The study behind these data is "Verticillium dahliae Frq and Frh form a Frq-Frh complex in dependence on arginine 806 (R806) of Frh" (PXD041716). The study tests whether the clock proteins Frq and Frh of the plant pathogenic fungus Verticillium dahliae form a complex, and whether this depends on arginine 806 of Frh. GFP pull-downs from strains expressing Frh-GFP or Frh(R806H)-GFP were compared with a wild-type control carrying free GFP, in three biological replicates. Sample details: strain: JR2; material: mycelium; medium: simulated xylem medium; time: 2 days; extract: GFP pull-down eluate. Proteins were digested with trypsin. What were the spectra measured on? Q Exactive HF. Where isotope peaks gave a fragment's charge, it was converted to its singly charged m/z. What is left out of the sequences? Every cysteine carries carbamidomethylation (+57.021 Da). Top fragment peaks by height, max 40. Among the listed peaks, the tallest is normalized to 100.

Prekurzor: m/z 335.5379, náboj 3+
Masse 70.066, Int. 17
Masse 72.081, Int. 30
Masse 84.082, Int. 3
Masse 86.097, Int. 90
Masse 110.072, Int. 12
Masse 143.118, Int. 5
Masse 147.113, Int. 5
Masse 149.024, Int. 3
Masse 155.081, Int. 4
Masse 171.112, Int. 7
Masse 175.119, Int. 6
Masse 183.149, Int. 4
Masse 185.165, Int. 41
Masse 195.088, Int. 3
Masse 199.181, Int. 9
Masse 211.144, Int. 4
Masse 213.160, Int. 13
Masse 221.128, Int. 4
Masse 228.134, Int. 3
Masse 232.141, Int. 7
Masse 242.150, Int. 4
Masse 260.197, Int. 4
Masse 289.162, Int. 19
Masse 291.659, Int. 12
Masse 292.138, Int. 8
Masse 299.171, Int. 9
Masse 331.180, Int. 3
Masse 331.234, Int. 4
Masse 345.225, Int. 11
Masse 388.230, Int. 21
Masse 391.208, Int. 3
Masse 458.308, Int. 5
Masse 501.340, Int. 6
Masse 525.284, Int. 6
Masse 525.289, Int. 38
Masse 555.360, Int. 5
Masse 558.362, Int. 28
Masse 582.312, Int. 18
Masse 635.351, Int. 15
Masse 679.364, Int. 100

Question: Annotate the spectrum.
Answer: 679.364 (y7); 86.097 (imm. L/I); 185.165 (a2); 525.289 (y5); 72.081 (imm. V); 388.230 (y4); 289.162 (y3); 582.312 (y6); 70.066 (imm. P); 213.160 (b2); 291.659 (y6++); 110.072 (imm. H); 292.138 (PGH internal); 232.141 (y2); 175.119 (y1); 155.081 (PG internal); 183.149 (IP-CO internal); 211.144 (IP internal); 391.208 (PGHV internal); 195.088 (GH internal)

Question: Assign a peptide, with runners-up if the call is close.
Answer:
* VIIPGHVGGR (0.99)